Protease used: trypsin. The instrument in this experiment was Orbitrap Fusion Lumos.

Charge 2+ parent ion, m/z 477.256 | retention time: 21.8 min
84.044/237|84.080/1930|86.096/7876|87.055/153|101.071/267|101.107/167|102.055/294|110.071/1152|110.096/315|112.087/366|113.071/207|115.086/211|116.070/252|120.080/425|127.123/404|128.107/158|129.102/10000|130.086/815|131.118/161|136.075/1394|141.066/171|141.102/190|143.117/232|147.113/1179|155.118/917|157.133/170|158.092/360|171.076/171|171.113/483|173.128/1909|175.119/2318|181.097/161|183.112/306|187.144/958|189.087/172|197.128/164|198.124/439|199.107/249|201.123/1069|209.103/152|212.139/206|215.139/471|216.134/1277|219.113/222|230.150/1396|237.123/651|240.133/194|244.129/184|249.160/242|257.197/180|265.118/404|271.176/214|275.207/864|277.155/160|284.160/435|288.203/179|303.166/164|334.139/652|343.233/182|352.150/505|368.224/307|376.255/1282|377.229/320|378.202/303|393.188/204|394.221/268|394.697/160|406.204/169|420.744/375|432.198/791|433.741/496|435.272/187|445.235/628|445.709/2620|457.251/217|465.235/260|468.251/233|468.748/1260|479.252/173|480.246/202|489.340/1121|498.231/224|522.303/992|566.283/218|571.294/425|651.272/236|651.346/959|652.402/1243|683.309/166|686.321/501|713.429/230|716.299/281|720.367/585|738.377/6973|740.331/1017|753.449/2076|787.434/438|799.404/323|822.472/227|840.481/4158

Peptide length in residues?
8 residues long.

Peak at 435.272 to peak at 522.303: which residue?
The observed gap, 87.031, agrees with the residue mass of serine (S), 87.032.

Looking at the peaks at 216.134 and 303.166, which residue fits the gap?
The interval measures 87.032 and matches serine (S), residue mass 87.032.

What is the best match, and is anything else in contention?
{"SKSESFIR": "firm, 99%"}

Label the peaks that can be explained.
86.096 [imm. L/I], 738.377 [y_6], 175.119 [y_1], 84.080 [imm. K-17], 216.134 [b_2], 522.303 [y_4], 651.346 [y_5], 720.367 [y_6-18], 433.741 [y_7(2+)], 198.124 [b_2-18], 120.080 [imm. F], 112.087 [imm. R-17], 158.092 [y_1-17], 102.055 [imm. E], 199.107 [b_2-17], 84.044 [imm. E-18], 468.251 [prec-18(2+)], 271.176 [y_2-17], 435.272 [y_3], 288.203 [y_2], 101.107 [imm. K], 303.166 [b_3]
Looks chimeric with: ISTYITKK (2+, m/z 477.29): 147.113 [y_1], 201.123 [b_2], 275.207 [y_2], 376.255 [y_3], 465.235 [b_4], 489.340 [y_4], 652.402 [y_5], 753.449 [y_6], 840.481 [y_7]